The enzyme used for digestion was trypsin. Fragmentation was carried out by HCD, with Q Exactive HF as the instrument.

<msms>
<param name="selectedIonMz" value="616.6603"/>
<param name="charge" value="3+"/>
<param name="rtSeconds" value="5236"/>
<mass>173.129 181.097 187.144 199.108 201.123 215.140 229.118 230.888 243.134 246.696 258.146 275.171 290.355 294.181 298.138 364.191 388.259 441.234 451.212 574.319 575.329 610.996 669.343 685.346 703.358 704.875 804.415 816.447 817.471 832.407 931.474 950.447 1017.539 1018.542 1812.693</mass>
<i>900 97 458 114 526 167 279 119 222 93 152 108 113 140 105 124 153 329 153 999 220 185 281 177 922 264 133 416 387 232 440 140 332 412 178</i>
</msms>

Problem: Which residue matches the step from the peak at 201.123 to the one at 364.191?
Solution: That is a gap of 163.068, so it matches tyrosine (Y) (residue mass 163.063).

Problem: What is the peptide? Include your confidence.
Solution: SIYPTLEIDIEGELQK 99%

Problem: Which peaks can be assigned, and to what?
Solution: 275.17 is y2, 388.26 is y3, 574.32 is y5, 703.36 is y6, 816.45 is y7, 931.47 is y8, 201.12 is b2, 364.19 is b3, 804.42 is b7, 258.15 is y2-NH3, 685.35 is y6-H2O, 173.13 is a2, 181.10 is int. PT-H2O, 187.14 is int. TL-CO, 199.11 is int. PT, 215.14 is int. TL, 229.12 is int. ID, 243.13 is int. LE, 441.23 is int. PTLE, 669.34 is int. PTLEID

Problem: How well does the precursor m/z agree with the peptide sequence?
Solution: The calculated value is m/z 616.6594, and the resulting error is +1.4 ppm.

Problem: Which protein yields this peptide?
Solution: Adenylosuccinate synthetase isozyme 2 (ADSS2, P30520), residues 204 to 219.

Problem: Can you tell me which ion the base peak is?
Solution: m/z 574.319, ion y5, the last 5 residues (GELQK), charge 1+.

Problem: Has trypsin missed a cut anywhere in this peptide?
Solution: Zero.